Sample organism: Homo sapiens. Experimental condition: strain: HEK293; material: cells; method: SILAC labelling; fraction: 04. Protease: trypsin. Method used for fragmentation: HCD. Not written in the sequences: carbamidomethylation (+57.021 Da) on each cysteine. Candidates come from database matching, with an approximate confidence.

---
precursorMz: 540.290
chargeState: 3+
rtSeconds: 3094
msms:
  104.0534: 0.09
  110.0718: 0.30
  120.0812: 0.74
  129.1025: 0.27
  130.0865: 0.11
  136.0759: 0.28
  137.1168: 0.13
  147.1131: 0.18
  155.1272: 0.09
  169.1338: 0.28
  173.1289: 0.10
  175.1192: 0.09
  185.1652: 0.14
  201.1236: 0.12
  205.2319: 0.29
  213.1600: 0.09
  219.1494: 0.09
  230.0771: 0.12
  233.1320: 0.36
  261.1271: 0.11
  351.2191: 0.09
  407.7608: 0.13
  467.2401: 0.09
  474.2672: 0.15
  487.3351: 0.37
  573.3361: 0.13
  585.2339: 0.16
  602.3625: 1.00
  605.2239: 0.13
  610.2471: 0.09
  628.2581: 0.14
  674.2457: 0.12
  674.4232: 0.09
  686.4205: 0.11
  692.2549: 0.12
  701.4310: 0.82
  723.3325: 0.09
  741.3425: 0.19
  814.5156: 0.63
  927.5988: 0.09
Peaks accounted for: 147.11 [y1 +K]; 487.34 [y4 +AIR]; 602.36 [y5 +D]; 701.43 [y6 +V]; 351.22 [y6++]; 814.52 [y7 +L]; 407.76 [y7++]; 927.60 [y8 +I]; 261.13 [b2 +M(ox)L]; 605.22 [b5 +DND]; 692.25 [b6 +S]; 129.10 [y1-H2O]; 130.09 [y1-NH3]; 628.26 [b6-CH4SO]; 674.25 [b6-H2O]; 741.34 [b7-CH4SO]; 233.13 [a2]; 173.13 [int. SI-CO]; 185.17 [int. LV-CO]; 201.12 [int. SI]; 213.16 [int. LV]; 230.08 [int. DN]; 104.05 [Imm-M]
Suggested sequence: M(ox)LDNDSILVDAIRK (confidence 0.99)
PTMs: oxidation on M1 | Molecular formula: C68H119N19O24S | Monoisotopic mass: 1617.8396 Da | Matched intensity: 64% | Bonds covered: 8 of 13 | Protein match: CCR4-NOT transcription complex subunit 3 (CNOT3, O75175) | Observed mass: 1617.848 Da